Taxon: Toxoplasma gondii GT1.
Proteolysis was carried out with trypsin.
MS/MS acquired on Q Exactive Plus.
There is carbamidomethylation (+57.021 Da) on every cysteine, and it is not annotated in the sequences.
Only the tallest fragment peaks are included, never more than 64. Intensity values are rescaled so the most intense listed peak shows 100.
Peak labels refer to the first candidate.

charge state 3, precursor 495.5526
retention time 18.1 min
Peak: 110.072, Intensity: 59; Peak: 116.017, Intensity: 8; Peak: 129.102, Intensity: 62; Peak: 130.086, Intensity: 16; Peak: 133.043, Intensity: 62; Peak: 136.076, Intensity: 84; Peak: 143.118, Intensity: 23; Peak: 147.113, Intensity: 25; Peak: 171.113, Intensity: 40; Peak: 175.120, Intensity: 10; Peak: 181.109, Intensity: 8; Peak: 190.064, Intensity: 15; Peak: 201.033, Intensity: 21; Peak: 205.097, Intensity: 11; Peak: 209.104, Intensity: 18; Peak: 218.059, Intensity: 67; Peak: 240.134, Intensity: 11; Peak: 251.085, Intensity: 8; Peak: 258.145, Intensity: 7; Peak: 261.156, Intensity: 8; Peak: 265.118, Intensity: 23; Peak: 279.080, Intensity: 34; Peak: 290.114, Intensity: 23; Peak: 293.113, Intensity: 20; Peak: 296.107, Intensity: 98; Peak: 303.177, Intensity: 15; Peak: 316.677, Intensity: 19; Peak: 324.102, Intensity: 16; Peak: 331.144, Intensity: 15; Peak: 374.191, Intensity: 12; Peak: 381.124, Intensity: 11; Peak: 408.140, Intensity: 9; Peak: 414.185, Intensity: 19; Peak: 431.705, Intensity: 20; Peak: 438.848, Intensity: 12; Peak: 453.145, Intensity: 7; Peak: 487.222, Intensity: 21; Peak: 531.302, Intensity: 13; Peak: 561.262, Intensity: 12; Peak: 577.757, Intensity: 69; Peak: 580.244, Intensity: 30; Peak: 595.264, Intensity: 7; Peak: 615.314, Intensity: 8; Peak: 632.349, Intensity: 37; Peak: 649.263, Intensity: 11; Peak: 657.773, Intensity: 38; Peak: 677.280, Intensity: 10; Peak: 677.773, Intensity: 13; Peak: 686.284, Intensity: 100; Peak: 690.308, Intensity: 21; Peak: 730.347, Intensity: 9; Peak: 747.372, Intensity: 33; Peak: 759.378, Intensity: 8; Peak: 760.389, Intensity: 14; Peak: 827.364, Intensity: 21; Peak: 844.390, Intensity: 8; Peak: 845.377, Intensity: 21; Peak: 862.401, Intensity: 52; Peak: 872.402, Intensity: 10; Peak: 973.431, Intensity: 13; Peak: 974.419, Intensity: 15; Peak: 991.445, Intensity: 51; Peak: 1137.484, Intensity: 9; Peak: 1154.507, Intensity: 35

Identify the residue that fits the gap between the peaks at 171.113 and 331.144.
The match is cysteine (C) with carbamidomethylation: gap 160.031, residue mass 160.031.

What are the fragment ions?
- 147.113: y1 +K
- 261.156: y2 +N
- 531.302: y4 +NR
- 632.349: y5 +T
- 316.677: y5++
- 747.372: y6 +D
- 374.191: y6++
- 862.401: y7 +D
- 431.705: y7++
- 991.445: y8 +E
- 1154.507: y9 +Y
- 577.757: y9++
- 657.773: y10++ +C
- 438.848: y10+++
- 686.284: y11++ +G
- 171.113: b2 +LG
- 331.144: b3 +C
- 129.102: y1-H2O
- 130.086: y1-NH3
- 730.347: y6-NH3
- 844.390: y7-H2O
- 845.377: y7-NH3
- 973.431: y8-H2O
- 974.419: y8-NH3
- 487.222: y8-H2O++
- 1137.484: y9-NH3
- 649.263: y10-NH3++
- 677.280: y11-H2O++
- 677.773: y11-NH3++
- 143.118: a2
- 190.064: int(GC-CO)
- 218.059: int(GC)
- 265.118: int(YE-CO)
- 293.113: int(YE)
- 296.107: int(CY-CO)
- 324.102: int(CY)
- 381.124: int(GCY)
- 408.140: int(YED)
- 453.145: int(CYE)
- 133.043: imm. C(cam)
- 136.076: imm. Y

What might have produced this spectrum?
LGCYEDDTNRNK [0.99]